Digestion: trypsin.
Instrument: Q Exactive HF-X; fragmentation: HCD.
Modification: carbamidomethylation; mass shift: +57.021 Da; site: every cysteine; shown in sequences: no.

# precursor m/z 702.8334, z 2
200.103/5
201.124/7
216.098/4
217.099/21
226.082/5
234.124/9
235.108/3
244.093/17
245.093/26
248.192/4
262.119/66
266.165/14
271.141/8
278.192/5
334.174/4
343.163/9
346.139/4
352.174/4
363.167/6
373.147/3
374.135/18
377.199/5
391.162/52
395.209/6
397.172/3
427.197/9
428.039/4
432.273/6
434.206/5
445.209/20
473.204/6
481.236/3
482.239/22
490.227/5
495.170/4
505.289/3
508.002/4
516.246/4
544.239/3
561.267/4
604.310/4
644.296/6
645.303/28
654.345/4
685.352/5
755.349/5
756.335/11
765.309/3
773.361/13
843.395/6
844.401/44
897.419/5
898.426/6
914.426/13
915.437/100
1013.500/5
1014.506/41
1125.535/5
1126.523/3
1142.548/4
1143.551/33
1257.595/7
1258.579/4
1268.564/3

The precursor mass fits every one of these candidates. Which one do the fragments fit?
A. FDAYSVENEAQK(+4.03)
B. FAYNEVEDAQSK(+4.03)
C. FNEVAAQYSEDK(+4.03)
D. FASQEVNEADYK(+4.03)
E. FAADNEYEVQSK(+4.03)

Which one? C, FNEVAAQYSEDK(+4.03). Matched b and y ions by option: 2 for A, 1 for B, 14 for C, 2 for D and 1 for E.

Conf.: 99%
Assigned peaks: 200.103 (int(AQ)), 216.098 (int(NE-CO)), 226.082 (int(NE-H2O)), 234.124 (a2), 244.093 (int(NE)), 245.093 (b2-NH3), 262.119 (b2), 266.165 (y2), 271.141 (int(AAQ)), 343.163 (int(NEV)), 363.167 (a3), 373.147 (b3-H2O), 374.135 (b3-NH3), 377.199 (y3-H2O), 391.162 (b3), 395.209 (y3), 434.206 (int(AAQY)), 473.204 (b4-NH3), 482.239 (y4), 490.227 (b4), 495.170 (int(YSED)), 544.239 (b5-NH3), 561.267 (b5), 645.303 (y5), 755.349 (y6-H2O), 756.335 (y6-NH3), 773.361 (y6), 844.401 (y7), 897.419 (y8-H2O), 898.426 (y8-H2O 13C), 915.437 (y8), 1014.506 (y9), 1125.535 (y10-H2O), 1126.523 (y10-NH3), 1143.551 (y10), 1257.595 (y11)